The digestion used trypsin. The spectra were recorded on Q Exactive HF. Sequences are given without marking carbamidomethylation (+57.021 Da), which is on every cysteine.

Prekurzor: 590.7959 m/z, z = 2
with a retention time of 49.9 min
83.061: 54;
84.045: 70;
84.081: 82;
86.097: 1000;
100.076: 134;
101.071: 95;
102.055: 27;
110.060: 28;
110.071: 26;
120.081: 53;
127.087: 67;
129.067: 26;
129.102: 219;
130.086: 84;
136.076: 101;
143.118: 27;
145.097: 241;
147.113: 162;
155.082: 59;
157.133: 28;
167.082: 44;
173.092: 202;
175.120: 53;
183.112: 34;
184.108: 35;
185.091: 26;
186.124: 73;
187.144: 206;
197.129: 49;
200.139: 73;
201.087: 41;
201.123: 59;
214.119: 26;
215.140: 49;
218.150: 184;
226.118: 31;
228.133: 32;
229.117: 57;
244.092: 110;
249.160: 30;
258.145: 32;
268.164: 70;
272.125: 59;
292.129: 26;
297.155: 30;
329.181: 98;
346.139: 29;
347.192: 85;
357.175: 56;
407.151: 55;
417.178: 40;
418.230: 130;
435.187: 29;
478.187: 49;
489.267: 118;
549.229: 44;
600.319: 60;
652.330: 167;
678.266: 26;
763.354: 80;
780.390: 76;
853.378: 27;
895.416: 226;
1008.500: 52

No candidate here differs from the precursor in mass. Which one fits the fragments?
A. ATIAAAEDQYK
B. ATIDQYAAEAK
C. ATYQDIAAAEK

The answer is B.

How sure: 99%
Interpreted peaks:
- imm. E-H2O, 84.045
- imm. K-NH3, 84.081
- imm. L/I, 86.097
- imm. Q, 101.071
- imm. E, 102.055
- y1-H2O, 129.102
- y1-NH3, 130.086
- imm. Y, 136.076
- a2, 145.097
- y1, 147.113
- b2-H2O, 155.082
- b2, 173.092
- internal TI-CO, 187.144
- internal TI-H2O, 197.129
- y2-H2O, 200.139
- internal AE, 201.087
- y2-NH3, 201.123
- internal TI, 215.140
- y2, 218.150
- internal ID, 229.117
- internal DQ, 244.092
- b3-H2O, 268.164
- internal AAE, 272.125
- internal QY, 292.129
- y3-H2O, 329.181
- y3, 347.192
- internal IDQ, 357.175
- internal DQY, 407.151
- y4, 418.230
- internal YAAE, 435.187
- internal DQYA, 478.187
- y5, 489.267
- y6, 652.330
- y7, 780.390
- y8, 895.416
- y9, 1008.500